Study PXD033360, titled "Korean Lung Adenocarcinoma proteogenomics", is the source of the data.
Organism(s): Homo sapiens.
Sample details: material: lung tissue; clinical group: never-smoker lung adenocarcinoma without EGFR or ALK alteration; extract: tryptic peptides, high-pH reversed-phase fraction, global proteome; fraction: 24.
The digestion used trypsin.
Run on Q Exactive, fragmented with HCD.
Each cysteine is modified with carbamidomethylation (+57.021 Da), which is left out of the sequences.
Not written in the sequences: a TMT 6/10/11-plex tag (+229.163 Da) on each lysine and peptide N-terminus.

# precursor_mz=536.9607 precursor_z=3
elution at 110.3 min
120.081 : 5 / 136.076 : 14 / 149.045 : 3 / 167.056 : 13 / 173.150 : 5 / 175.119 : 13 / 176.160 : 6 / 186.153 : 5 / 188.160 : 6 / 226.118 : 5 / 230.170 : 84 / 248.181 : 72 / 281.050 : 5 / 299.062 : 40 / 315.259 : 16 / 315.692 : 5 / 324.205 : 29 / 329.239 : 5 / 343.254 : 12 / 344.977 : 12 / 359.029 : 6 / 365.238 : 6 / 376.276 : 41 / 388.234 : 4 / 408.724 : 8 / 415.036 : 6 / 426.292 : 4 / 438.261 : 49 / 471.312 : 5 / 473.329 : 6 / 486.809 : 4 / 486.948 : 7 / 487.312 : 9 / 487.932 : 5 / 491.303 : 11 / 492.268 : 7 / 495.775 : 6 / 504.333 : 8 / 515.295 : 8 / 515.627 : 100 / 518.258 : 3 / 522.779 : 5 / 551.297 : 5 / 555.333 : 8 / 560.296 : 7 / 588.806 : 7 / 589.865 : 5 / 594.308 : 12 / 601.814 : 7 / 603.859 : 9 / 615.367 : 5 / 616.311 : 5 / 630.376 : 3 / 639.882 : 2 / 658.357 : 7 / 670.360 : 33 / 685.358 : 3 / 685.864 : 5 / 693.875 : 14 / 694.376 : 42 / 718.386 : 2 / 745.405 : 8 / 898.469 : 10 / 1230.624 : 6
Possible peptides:
1) LM(+15.99)EDLDRN(+0.98)K (prob. 99%)
Molecular formula: C62[13C]8H119N15[15N]2O23S
Theoretical neutral mass: 1607.8595 Da
Precursor mass error: +0.5 ppm
Share of listed intensity explained: 49%
Backbone bonds with an ion: 7 of 8
Protein: Protein S100-A6 (S100A6, P06703)
Residues: 56-64
Species: Homo sapiens
Measured neutral mass: 1607.860 Da
Order taken from the database: L5-D6
Labelled peaks: [(230.170, "intact tag"), (315.259, "a1"), (315.692, "y3-17^2+"), (324.205, "y3^2+"), (343.254, "b1"), (376.276, "y1"), (426.292, "b2-64"), (438.261, "y5^2+"), (491.303, "y2"), (495.775, "y6^2+"), (515.627, "parent-64^3+"), (555.333, "b3-64"), (560.296, "y7^2+"), (630.376, "y3-17"), (670.360, "b4-64"), (745.405, "y4-17"), (898.469, "b6-64")]